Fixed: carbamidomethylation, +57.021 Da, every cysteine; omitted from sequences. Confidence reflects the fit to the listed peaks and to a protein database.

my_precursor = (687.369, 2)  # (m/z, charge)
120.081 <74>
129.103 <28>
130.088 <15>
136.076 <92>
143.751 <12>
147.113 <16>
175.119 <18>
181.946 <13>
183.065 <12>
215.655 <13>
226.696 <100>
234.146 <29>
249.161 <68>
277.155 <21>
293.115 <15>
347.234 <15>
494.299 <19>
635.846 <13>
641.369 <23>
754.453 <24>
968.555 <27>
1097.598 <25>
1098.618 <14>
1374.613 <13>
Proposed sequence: IYEDVLFFLSK
Match confidence: confident, 99%
Theoretical neutral mass: 1372.7279 Da | Explained intensity: 70% | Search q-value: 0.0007 | Protein match: Pre-mRNA-processing factor 40 homolog A (PRPF40A, O75400) | Position in protein: 507-517 | Precursor neutral mass: 1372.723 Da | Termini: one end was not made by the enzyme | Order taken from the database: I1-Y2, D4-V5
Fragment matches: 136.076: imm. Y, 120.081: imm. F, 249.161: a2, 234.146: y2, 129.103: y1-H2O, 968.555: y8, 1097.598: y9, 754.453: y6, 641.369: y5, 277.155: b2, 494.299: y4, 147.113: y1, 347.234: y3, 293.115: int. YE, 130.088: y1-NH3

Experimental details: Source species: Homo sapiens. The proteins had been digested by trypsin. Which instrument and fragmentation? Orbitrap Exploris 480 and HCD.